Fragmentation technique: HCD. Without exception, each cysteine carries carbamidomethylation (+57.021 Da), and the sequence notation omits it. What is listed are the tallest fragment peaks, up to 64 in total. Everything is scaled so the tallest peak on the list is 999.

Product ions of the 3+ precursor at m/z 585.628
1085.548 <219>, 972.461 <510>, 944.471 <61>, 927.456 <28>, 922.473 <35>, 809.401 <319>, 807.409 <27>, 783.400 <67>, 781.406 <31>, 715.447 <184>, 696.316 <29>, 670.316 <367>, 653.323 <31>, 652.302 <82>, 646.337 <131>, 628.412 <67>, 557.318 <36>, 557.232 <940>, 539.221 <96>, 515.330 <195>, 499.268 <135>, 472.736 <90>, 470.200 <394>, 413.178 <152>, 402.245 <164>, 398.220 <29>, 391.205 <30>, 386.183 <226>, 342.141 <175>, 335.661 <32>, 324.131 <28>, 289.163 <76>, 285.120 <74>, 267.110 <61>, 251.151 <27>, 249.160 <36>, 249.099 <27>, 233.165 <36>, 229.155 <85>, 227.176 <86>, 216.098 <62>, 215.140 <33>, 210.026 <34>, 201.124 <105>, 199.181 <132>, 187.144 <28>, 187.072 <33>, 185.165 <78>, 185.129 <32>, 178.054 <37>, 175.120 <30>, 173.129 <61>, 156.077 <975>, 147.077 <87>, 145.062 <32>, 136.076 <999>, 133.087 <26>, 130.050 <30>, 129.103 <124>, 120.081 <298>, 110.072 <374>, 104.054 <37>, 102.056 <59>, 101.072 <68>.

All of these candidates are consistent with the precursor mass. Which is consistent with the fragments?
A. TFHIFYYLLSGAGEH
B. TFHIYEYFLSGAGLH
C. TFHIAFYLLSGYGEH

The answer is TFHIFYYLLSGAGEH, option A.

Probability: 0.99
Explained peaks: 102.056 imm E, 110.072 imm H, 120.081 imm F, 136.076 imm Y, 145.062 internal SG, 156.077 y1, 173.129 internal LS-CO, 187.072 internal GE, 199.181 internal LL-CO, 201.124 internal LS, 216.098 internal SGA, 227.176 internal LL, 251.151 internal HI, 267.110 y2-H2O, 285.120 y2, 324.131 y3-H2O, 335.661 y7^2+, 342.141 y3, 386.183 b3, 398.220 internal FHI, 413.178 y4, 470.200 y5, 499.268 b4, 539.221 y6-H2O, 557.232 y6, 646.337 b5, 652.302 y7-H2O, 670.316 y7, 781.406 a6, 783.400 y8, 809.401 b6, 944.471 a7, 972.461 b7, 1085.548 b8